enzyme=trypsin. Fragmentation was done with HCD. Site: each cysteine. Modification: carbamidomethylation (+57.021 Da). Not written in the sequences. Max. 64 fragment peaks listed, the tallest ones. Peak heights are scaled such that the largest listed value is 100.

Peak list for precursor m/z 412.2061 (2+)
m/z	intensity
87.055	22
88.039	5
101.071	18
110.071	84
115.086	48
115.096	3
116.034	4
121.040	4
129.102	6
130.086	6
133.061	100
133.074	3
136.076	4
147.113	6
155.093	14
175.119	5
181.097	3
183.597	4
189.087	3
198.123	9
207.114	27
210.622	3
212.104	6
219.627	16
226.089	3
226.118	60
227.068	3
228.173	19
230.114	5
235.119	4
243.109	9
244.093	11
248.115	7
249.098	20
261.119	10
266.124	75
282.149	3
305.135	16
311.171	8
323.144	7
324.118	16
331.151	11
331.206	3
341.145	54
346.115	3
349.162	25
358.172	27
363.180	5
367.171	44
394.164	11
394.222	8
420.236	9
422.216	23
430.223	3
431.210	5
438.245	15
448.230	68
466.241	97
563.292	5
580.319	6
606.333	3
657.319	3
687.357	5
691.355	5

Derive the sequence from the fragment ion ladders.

With a charge of 2+, the precursor at m/z 412.2061 amounts to 822.398 Da as a neutral molecule.

y series | from C-terminus | start H2O + H+ (19.018):
y1 133.061: +114.043 = N
y2 261.119: +128.058 = Q
y3 358.172: +97.053 = P
From the last y ion up to MH+: 465.23 = a gap (residues unknown)

The b ladder begins at 1.007 (a proton) and is read from the N-terminus:
b2 266.124: +265.117 = perhaps H + Q (order unknown)
b3 367.171: +101.047 = T
b4 466.241: +99.070 = V
b5 563.292: +97.051 = P
b6 691.355: +128.063 = Q
Spacing between the final b ion and MH+ minus water: 114.04 = N

Combined: (265.117 Da)TVPQN. These steps give only the mass of each gap.

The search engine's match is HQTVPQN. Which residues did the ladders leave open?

265.117 Da is HQ, whose residues add up to 265.117.
Whole peptide: calculated 822.398 Da, measured 822.398.

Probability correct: 0.98
Labelled peaks: 87.06: imm N; 101.07: imm Q; 110.07: imm H; 116.03: y1-17; 133.06: y1; 198.12: internal PQ-28; 212.10: internal QT-18; 226.12: internal PQ; 230.11: internal QT; 243.11: y2-18; 244.09: y2-17; 248.12: b2-18; 249.10: b2-17; 261.12: y2; 266.12: b2; 282.15: b5^2+; 341.15: y3-17; 349.16: b3-18; 358.17: y3; 367.17: b3; 438.25: a4; 448.23: b4-18; 466.24: b4; 563.29: b5; 691.36: b6